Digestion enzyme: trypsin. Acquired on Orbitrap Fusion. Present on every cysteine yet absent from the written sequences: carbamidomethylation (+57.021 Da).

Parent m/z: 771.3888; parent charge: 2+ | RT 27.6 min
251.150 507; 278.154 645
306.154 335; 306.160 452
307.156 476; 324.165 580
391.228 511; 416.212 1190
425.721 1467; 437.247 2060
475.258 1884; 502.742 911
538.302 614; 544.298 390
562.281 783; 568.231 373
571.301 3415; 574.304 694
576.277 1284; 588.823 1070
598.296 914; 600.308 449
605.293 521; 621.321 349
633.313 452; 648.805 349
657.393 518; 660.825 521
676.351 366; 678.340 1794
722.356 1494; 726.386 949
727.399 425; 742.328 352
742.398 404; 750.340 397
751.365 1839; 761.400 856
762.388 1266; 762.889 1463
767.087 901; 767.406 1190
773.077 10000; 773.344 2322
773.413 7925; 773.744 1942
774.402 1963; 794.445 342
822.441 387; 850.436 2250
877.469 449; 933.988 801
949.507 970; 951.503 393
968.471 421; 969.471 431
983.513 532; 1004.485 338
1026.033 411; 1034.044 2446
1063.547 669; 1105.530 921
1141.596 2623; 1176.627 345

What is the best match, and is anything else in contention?
VSHIHSVEDFIMK
Match confidence: firm

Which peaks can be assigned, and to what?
[(278.154, "y2"), (306.154, "b3-H2O"), (324.165, "b3"), (437.247, "b4"), (502.742, "b9^2+"), (538.302, "y4"), (574.304, "b5"), (576.277, "b10^2+"), (678.340, "y11^2+"), (742.398, "b7-H2O"), (762.388, "prec-H2O^2+"), (762.889, "prec-H2O^2+ iso1"), (968.471, "y8"), (969.471, "y8 iso1"), (1004.485, "b9"), (1105.530, "y9")]

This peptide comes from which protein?
Formyltetrahydrofolate deformylase (purU, A0A444VYK2, Flavobacterium anhuiense), residues 240 to 252.

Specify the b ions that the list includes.
b3, b4, b5, b9 and b10.